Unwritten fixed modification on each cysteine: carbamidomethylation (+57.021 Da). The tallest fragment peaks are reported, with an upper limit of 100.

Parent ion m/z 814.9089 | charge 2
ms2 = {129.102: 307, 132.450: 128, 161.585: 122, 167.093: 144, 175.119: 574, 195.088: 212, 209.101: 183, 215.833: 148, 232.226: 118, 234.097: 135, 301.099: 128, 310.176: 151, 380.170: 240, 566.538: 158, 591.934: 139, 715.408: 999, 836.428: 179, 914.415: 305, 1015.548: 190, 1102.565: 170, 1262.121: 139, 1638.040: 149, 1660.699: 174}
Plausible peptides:
1) HGGGAFSGKDPTKVDR (prob. 0.90)
PTMs: none | Formula: C69H109N23O23 | Calculated mass: 1627.8067 Da | Precursor error: -2.1 ppm | Bonds covered: 6 of 15 | Stretches of unproven order: H1-G2, G3-A5, G8-D10, P11-D15
Labelled peaks: 175.119 y1, 715.408 y6, 1015.548 y9, 1102.565 y10, 195.088 b2, 380.170 b5, 914.415 b10, 234.097 b3-H2O, 167.093 a2

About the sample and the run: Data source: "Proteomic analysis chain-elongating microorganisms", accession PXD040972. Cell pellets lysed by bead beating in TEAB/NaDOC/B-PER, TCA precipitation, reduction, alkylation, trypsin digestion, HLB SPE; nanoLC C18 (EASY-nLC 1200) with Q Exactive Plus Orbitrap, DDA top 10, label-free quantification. The digestion used trypsin. Which fragmentation method? HCD.